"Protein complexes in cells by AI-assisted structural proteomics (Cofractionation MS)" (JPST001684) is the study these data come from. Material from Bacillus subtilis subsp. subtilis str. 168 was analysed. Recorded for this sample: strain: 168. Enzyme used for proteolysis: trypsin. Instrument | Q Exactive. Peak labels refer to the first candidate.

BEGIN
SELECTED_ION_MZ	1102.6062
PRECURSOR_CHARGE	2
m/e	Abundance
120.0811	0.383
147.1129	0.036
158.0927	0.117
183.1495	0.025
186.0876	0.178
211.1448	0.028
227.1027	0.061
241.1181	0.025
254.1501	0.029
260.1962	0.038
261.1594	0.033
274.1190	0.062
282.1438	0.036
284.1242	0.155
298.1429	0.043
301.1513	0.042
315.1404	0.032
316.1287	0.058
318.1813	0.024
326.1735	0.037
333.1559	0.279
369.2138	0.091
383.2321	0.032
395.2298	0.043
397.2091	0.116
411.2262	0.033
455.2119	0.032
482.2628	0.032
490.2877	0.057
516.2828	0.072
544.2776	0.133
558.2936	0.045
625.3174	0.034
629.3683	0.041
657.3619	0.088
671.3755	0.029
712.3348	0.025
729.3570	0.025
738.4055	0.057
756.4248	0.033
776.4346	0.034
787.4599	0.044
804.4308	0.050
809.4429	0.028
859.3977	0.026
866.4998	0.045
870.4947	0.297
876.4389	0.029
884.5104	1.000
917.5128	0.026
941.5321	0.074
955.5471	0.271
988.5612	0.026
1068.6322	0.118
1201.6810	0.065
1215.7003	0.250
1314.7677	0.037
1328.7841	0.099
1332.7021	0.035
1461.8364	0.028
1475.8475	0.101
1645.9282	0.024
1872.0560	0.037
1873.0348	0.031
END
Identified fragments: 884.51 -> y8, 120.08 -> immonium F, 333.16 -> b3, 955.55 -> y9, 1215.70 -> y11, 186.09 -> b2, 284.12 -> internal PEG, 544.28 -> internal PEGLF, 1068.63 -> y10, 158.09 -> a2, 397.21 -> internal PEGL, 1475.85 -> y13, 1328.78 -> y12, 657.36 -> internal PEGLFI, 227.10 -> internal PE, 316.13 -> b3-NH3, 490.29 -> y4, 866.50 -> y8-H2O, 787.46 -> y7, 395.23 -> internal PPSL, 260.20 -> y2, 1872.06 -> y17, 147.11 -> y1, 282.14 -> internal PPS, 625.32 -> internal PPSLSE[Methyl], 261.16 -> internal LF, 482.26 -> internal PPSLS, 859.40 -> b8-NH3, 712.33 -> b7-NH3, 729.36 -> b7, 318.18 -> internal GLF
Call: NAFPEGLFIFLAPPSLSE[Methyl]LK [90%]
Monoisotopic mass: 2203.1929 Da | Explained intensity: 72% | Backbone bonds with an ion: 12 of 19 | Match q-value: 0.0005 | Organism: Bacillus subtilis | Observed mass: 2203.198 Da | Order taken from the database: N1-A2, P4-L7, P14-L16, S17-E18